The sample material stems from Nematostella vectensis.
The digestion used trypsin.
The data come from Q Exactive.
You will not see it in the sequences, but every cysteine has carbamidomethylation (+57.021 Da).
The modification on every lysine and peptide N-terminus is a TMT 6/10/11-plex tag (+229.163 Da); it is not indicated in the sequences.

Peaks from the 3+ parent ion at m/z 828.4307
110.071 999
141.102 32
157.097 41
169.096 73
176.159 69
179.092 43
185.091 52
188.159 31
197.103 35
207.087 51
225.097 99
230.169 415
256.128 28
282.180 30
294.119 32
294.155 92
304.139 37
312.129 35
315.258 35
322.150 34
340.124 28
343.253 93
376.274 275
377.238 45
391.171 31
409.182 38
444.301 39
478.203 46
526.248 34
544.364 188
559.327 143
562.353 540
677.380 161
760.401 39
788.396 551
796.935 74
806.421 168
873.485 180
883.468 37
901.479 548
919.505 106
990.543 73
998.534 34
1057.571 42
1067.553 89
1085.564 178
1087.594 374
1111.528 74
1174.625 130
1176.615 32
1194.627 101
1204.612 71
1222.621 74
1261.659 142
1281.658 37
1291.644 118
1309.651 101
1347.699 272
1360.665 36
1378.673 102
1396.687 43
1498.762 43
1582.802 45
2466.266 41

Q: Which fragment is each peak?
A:
110.071: immonium H
788.396: b5
901.479: b6
562.353: y2
230.169: tag ion
1087.594: y7
376.274: y1
873.485: a6
1085.564: b8
806.421: y4
677.380: y3
559.327: b3
1261.659: y9
1174.625: y8
1291.644: b10-H2O
919.505: y5
1378.673: b11-H2O
1309.651: b10
1194.627: a9
225.097: internal SH
343.253: b1
1067.553: b8-H2O
1222.621: b9
169.096: internal PA
990.543: y6
1204.612: b9-H2O
185.091: internal PS
207.087: internal SH-H2O
1582.802: y12
1396.687: b11
1057.571: a8
157.097: internal PS-CO
444.301: b2
760.401: a5
409.182: internal PSHS
1281.658: a10
304.139: internal PSH-H2O
883.468: b6-H2O
312.129: internal SHS
197.103: internal SH-CO
315.258: a1
526.248: internal PALED
322.150: internal PSH
998.534: b7
294.119: internal SHS-H2O
141.102: internal PA-CO
282.180: internal PAL
256.128: internal SPA

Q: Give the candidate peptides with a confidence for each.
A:
1. LTDDNLPSHSSPALEDWK, secure

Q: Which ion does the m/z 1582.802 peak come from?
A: At m/z 1582.802: y12, corresponding to the last 12 residues (PSHSSPALEDWK), charge 1+.

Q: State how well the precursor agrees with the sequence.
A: Computed m/z 828.4321, giving -1.7 ppm error.

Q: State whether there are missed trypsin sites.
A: No site was missed.

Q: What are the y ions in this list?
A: y1, y2, y3, y4, y5, y6, y7, y8, y9 and y12.